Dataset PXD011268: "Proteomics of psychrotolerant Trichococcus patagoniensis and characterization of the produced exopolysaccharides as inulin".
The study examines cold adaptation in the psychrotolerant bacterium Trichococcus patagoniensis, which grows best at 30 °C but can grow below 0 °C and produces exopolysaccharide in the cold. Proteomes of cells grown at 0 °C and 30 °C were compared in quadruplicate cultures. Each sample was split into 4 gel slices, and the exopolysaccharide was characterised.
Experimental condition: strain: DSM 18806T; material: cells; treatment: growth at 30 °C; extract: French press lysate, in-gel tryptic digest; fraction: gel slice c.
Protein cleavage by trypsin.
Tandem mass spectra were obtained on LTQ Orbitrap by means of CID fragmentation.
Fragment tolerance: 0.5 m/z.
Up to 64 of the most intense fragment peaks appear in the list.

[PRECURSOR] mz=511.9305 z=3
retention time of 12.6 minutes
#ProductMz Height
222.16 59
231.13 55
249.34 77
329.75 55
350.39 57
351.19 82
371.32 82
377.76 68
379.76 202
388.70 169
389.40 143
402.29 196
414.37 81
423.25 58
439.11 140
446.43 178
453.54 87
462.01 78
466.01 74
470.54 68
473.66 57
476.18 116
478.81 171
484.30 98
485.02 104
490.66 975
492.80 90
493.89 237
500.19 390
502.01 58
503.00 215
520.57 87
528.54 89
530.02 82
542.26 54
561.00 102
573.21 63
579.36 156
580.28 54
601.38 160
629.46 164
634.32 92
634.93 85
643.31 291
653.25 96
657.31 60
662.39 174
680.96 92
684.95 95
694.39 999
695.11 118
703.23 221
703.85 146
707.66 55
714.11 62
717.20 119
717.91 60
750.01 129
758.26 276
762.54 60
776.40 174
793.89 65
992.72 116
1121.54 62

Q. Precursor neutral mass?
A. Mass (neutral) 1532.770 Da, computed as (m/z − 1.00728) × 3.

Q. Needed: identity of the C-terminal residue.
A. It is lysine (K).

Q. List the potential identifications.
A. TM(ox)EKHDFSKGPLK - very high, 99%

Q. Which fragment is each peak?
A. 414.37 y(4), 542.26 y(5), 629.46 y(6), 776.40 y(7), 388.70 y(7)(2+), 446.43 y(8)(2+), 717.20 y(12)(2+), 249.34 b(2), 643.31 b(5), 758.26 b(6), 453.54 b(7)(2+), 561.00 b(9)(2+), 694.39 b(12)(2+), 231.13 b(2)-H2O, 379.76 b(6)(2+) or y(7)-H2O(2+)